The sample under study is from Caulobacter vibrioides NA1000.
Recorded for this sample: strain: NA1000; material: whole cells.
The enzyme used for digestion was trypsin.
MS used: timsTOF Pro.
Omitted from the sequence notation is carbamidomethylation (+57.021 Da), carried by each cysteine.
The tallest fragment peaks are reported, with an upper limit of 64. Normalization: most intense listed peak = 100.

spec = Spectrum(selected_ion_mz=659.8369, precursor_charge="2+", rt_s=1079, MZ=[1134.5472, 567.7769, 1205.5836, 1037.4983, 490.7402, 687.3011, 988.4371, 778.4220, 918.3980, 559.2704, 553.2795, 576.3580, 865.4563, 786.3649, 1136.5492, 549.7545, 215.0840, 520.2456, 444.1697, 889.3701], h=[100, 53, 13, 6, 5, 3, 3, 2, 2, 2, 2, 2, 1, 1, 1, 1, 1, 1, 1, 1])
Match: IAPGDSSDKVMAK
ID confidence: confident, 99%
Calculated monoisotopic mass: 1317.6599 Da
Error: -0.5 ppm
Matched intensity: 91%
Cleavages seen: 7 of 12
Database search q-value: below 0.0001
Protein match: Carboxypeptidase S (CCNA_00773, A0A0H3C6J6)
Location: 367-379
Measured neutral mass: 1317.659 Da
Residues the ladder does not order: S7-D8, K9-K13
Fragment matches:
y11 1134.5472
y11^2 567.7769
y12 1205.5836
y10 1037.4983
y9^2 490.7402
y7 778.4220
y11-NH3^2 559.2704
y5 576.3580
y8 865.4563